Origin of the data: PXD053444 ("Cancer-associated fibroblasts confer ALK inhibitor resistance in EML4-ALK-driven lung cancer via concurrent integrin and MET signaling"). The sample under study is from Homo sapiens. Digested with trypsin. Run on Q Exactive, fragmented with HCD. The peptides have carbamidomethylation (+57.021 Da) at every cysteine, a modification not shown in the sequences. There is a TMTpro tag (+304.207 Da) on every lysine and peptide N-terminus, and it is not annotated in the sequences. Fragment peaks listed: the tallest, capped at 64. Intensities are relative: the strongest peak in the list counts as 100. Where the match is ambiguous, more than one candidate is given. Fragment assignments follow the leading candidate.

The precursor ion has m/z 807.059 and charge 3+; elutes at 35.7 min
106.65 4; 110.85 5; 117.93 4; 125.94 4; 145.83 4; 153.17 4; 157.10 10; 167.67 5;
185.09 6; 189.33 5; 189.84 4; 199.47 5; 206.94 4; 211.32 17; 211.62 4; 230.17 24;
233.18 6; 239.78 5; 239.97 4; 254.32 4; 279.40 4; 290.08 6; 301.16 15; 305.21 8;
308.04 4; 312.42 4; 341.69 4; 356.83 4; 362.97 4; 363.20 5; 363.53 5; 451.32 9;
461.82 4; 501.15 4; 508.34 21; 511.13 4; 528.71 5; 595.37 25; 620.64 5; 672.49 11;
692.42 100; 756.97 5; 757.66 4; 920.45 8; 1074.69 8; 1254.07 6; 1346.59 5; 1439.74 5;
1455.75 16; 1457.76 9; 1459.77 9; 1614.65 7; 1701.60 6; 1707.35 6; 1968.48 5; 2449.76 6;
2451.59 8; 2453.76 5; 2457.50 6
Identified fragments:
y1 +K: 451.32
y2 +G: 508.34
y3 +S: 595.37
y4 +P: 692.42
b5: 920.45
b11: 1614.65
intact tag: 305.21
Shortlist: {"SRCPDGSTCCELPSGK": "90%"}
PTMs: only the fixed ones
Formula: C85[13C]14H165N25[15N]4O34S3
Calculated mass: 2418.1587 Da
Explained intensity: 36%
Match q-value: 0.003
Source protein: Progranulin (GRN, P28799)
Location: 213-228
Organism: Homo sapiens
Observed mass: 2418.155 Da